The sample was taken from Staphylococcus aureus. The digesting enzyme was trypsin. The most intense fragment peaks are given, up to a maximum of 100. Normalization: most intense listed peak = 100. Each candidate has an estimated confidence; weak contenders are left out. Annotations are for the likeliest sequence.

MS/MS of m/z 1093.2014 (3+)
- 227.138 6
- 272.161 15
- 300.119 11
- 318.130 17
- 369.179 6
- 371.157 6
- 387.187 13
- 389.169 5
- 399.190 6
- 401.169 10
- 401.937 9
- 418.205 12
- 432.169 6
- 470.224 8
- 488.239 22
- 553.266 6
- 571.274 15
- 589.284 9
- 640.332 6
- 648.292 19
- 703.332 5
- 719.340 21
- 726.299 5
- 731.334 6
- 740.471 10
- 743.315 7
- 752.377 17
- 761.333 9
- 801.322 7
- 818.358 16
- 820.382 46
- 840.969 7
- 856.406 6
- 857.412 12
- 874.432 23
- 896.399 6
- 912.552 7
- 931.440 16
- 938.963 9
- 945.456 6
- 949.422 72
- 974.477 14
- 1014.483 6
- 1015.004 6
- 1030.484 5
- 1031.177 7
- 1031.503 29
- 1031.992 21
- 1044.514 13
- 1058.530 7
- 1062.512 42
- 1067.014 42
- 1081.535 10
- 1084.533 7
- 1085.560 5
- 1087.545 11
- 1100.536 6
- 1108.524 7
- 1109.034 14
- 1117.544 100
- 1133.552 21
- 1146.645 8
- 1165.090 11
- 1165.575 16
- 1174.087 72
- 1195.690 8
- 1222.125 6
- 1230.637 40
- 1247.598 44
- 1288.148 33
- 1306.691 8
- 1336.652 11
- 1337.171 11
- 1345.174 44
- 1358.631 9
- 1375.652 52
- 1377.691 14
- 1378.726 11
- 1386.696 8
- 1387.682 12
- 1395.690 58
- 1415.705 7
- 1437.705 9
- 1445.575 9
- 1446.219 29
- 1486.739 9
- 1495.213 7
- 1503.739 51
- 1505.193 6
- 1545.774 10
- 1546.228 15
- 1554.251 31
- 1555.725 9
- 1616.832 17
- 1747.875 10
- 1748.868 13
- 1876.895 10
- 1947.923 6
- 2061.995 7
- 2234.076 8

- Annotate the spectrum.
  418.205 [y3], 648.292 [y5], 719.340 [y6], 820.382 [y7], 949.422 [y8], 1062.512 [y9], 1133.552 [y10], 1247.598 [y11], 1375.652 [y12], 1503.739 [y13], 752.377 [y13++], 1616.832 [y14], 1747.875 [y15], 874.432 [y15++], 1876.895 [y16], 938.963 [y16++], 1947.923 [y17], 974.477 [y17++], 2061.995 [y18], 1031.503 [y18++], 1067.014 [y19++], 2234.076 [y20], 1117.544 [y20++], 1174.087 [y21++], 1230.637 [y22++], 1288.148 [y23++], 1345.174 [y24++], 1395.690 [y25++], 1446.219 [y26++], 1554.251 [y28++], 272.161 [b3], 387.187 [b4], 488.239 [b5], 589.284 [b6], 703.332 [b7], 818.358 [b8], 931.440 [b9], 1044.514 [b10], 1165.090 [b22++], 1358.631 [y12-NH3], 1486.739 [y13-NH3], 1108.524 [y20-H2O++], 1109.034 [y20-NH3++], 1165.575 [y21-NH3++], 1222.125 [y22-NH3++], 1336.652 [y24-NH3++], 1386.696 [y25-H2O++], 1437.705 [y26-NH3++], 1495.213 [y27-NH3++], 369.179 [b4-H2O], 470.224 [b5-H2O], 571.274 [b6-H2O], 801.322 [b8-NH3], 1087.545 [prec-NH3+++], 300.119 [internal TDT-H2O], 318.130 [internal TDT], 1748.868 [y15 13C]

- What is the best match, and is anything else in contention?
  #1 AVTDTTNDLLTANAEMLKQNAIETATENER, 99%

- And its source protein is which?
  TelA-like protein SAV1406 (SAV1406, P60107), residues 288 to 317.

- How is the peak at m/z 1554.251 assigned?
  m/z: 1554.251 | Ion: y28++ | Description: the last 28 residues (TDTTNDLLTANAEMLKQNAIETATENER), charge 2+

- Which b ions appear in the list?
  b3, b4, b5, b6, b7, b8, b9, b10 and b22.

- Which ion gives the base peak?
  Ion y20++ is the peak at m/z 1117.544: the last 20 residues (TANAEMLKQNAIETATENER), charge 2+.